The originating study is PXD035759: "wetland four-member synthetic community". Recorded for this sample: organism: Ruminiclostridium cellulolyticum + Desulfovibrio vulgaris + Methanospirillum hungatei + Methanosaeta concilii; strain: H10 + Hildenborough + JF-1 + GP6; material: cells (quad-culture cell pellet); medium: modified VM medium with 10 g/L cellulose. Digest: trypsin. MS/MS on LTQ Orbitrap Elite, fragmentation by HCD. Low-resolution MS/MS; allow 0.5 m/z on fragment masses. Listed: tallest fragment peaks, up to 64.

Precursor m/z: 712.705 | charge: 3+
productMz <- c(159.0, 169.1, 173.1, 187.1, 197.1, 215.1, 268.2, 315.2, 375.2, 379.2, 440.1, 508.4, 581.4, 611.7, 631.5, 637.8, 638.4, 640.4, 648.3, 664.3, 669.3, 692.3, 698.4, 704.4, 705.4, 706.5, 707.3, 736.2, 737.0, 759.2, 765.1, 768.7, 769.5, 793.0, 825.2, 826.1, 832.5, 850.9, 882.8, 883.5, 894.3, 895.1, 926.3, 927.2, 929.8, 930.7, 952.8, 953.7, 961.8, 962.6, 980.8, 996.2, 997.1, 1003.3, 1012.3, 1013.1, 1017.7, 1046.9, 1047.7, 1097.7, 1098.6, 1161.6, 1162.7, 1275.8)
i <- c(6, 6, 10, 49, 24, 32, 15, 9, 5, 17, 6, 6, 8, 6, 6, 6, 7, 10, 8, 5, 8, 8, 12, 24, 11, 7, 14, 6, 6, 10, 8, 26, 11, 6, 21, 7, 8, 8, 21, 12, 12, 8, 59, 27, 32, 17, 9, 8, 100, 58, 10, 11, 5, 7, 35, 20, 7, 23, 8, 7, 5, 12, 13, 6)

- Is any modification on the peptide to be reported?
  Yes, specifically oxidation on M18.

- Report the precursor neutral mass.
  That works out to 2135.093 Da: (m/z − 1.00728) × 3.

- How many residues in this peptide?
  Number of residues: 19.

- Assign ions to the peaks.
  379.2 (y3), 704.4 (y6), 832.5 (y7), 1161.6 (y10), 581.4 (y10++), 637.8 (y11++), 768.7 (y13++), 825.2 (y14++), 882.8 (y15++), 926.3 (y16++), 961.8 (y17++), 1012.3 (y18++), 215.1 (b2), 197.1 (b2-H2O), 268.2 (b3-H2O), 698.4 (b7-NH3), 187.1 (a2), 705.4 (y6 M+1)

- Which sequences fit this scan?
  1) LTASDLNFISIEKPIDGM(+15.99)R, 0.99

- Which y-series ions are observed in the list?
  y3, y6, y7, y10, y11, y13, y14, y15, y16, y17 and y18.

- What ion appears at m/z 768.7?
  m/z 768.7 is y13++: the last 13 residues (NFISIEKPIDGMR), charge 2+.